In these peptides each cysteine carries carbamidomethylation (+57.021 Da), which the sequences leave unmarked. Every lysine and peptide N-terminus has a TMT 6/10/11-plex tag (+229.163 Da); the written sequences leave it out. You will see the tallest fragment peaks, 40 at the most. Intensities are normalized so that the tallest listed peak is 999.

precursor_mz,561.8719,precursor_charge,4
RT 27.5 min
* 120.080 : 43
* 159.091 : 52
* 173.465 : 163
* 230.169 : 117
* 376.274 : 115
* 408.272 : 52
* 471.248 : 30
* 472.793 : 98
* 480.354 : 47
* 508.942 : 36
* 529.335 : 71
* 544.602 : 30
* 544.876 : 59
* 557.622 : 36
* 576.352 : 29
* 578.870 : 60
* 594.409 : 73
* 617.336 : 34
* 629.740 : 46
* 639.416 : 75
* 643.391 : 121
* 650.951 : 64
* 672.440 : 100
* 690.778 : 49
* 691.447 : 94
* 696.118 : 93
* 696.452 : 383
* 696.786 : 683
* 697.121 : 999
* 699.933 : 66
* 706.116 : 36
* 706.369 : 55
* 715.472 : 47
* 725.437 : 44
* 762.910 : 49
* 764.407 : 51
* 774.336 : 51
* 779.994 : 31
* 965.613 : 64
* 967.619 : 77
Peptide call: VKEELVEIIKK (0.98)
Modified residues: only the fixed ones
Calculated monoisotopic mass: 2243.4640 Da
Intensity explained: 25%
Backbone bonds with an ion: 9 of 10
Source protein: Fatty acid synthase subunit beta (CTHT_0037750, G0S867)
Protein positions: 1968-1978
Organism: Chaetomium thermophilum
Order not shown by the fragments: I9-K10
Peak labels: {"230.169": "intact tag", "376.274": "y1", "408.272": "b3(2+)", "471.248": "EELV internal", "472.793": "b4(2+)", "480.354": "y4(2+)", "529.335": "b5(2+)", "544.876": "y5(2+)", "578.870": "b6(2+)", "594.409": "y6(2+)", "639.416": "y10(3+)", "643.391": "b7(2+)", "650.951": "y7(2+)", "699.933": "b8(2+)", "715.472": "y8(2+)", "779.994": "y9(2+)"}

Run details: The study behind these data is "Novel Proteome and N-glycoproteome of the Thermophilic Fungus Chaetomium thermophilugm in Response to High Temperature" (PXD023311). The sample under study is from Thermochaetoides thermophila. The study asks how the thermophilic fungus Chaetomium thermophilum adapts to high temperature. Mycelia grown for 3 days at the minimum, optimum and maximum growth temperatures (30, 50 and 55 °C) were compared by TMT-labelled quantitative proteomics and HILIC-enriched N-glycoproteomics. Sample conditions: strain: CGMCC 3.17990; material: mycelium; medium: CCM medium; time: 3 days growth; temperature: 30, 50 and 55 °C mixed in one TMT set; fraction: 14. Proteins were proteolysed with trypsin. How were the spectra acquired? On Q Exactive Plus, using HCD.